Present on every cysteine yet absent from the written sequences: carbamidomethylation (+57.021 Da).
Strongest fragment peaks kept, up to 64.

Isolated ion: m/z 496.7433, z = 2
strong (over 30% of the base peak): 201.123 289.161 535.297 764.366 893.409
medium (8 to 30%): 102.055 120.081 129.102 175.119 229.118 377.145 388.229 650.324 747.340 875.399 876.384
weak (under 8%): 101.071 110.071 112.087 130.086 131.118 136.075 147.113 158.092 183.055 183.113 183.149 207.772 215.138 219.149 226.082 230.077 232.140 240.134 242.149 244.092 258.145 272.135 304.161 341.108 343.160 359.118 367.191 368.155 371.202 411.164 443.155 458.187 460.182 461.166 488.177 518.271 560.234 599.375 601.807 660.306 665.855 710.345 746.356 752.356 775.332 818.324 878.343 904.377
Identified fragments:
175.119: y_1 +R
232.140: y_2 +G
289.161: y_3 +G
388.229: y_4 +V
535.297: y_5 +F
650.324: y_6 +D
764.366: y_7 +N
893.409: y_8 +E
229.118: b_2 +VE
343.160: b_3 +N
458.187: b_4 +D
158.092: y_1-NH3
272.135: y_3-NH3
371.202: y_4-NH3
518.271: y_5-NH3
746.356: y_7-H2O
747.340: y_7-NH3
875.399: y_8-H2O
876.384: y_8-NH3
201.123: a_2
226.082: internal EN-H2O
230.077: internal ND
244.092: internal EN
341.108: internal END-H2O
359.118: internal END
377.145: internal NDF
102.055: imm E
112.087: imm R-NH3
120.081: imm F
Top hit: VENDFVGGR (99%)
Modifications: none
Calculated monoisotopic mass: 991.4723 Da
Backbone bonds with an ion: 8 of 8
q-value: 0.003
Species: Homo sapiens
Precursor neutral mass: 991.472 Da

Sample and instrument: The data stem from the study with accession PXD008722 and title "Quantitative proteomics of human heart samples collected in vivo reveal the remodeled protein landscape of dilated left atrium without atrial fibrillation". Material from Homo sapiens was analysed. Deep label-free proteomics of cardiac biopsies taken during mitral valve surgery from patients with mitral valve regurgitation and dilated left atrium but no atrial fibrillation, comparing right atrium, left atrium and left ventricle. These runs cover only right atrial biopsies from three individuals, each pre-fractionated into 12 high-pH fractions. Sample details: material: right atrium biopsy; clinical group: mitral valve regurgitation; fraction: 2. The digestion used trypsin. Spectra from Q Exactive, fragmentation method HCD.